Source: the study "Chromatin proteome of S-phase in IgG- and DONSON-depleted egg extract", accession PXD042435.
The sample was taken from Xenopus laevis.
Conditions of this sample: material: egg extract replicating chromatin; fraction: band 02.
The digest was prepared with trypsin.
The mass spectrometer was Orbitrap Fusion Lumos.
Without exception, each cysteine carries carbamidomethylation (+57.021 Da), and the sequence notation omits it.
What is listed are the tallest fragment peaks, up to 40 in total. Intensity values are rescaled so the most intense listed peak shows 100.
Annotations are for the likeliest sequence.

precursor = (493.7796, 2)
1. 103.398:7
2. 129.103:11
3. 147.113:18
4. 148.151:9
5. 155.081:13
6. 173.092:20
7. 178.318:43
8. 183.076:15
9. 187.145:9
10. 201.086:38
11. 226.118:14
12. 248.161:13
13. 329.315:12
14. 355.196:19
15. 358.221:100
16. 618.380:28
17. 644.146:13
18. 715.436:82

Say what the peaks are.
147.113 → y1 +K
248.161 → y2 +T
618.380 → y6
715.436 → y7 +P
358.221 → y7^2
201.086 → b2 +EA
129.103 → y1-H2O
183.076 → b2-H2O
173.092 → a2
155.081 → internal PG
226.118 → internal APG
355.196 → internal PGSI

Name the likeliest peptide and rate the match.
EAAPGSIITK
Assignment confidence: 99%

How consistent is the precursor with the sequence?
Since the calculated m/z is 493.7795, the error works out to +0.2 ppm.

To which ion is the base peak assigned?
The ion y7^2 accounts for m/z 358.221: the last 7 residues (PGSIITK), charge 2+.

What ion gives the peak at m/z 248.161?
That peak, m/z 248.161, is y2: the last 2 residues (TK), charge 1+.